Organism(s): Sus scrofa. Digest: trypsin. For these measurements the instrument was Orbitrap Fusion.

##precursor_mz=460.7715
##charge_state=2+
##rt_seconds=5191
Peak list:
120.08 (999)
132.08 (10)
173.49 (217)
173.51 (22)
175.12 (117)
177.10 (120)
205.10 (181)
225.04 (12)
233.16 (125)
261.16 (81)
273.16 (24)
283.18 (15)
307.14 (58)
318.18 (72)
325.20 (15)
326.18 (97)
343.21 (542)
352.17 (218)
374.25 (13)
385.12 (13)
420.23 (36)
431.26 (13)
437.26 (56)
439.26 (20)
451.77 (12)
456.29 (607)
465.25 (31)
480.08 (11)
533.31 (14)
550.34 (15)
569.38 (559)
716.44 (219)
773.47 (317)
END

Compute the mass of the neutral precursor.
919.528 Da, from (m/z − 1.00728) × 2.

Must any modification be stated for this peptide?
Negative.

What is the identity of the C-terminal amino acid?
R, that is, arginine.

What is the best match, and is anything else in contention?
FGFLLPAR (prob. 0.99)

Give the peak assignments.
120.08 [immonium F] | 175.12 [y1] | 177.10 [a2] | 205.10 [b2] | 233.16 [internal FL-CO] | 261.16 [internal FL] | 318.18 [internal GFL] | 325.20 [y3-H2O] | 326.18 [y3-NH3] | 343.21 [y3] | 352.17 [b3] | 431.26 [internal GFLL] | 437.26 [a4] | 439.26 [y4-NH3] | 451.77 [precursor-H2O++] | 456.29 [y4] | 465.25 [b4] | 569.38 [y5] | 716.44 [y6] | 773.47 [y7]

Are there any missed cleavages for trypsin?
The peptide contains none.

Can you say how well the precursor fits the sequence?
The error is +0.5 ppm relative to the theoretical m/z of 460.7713.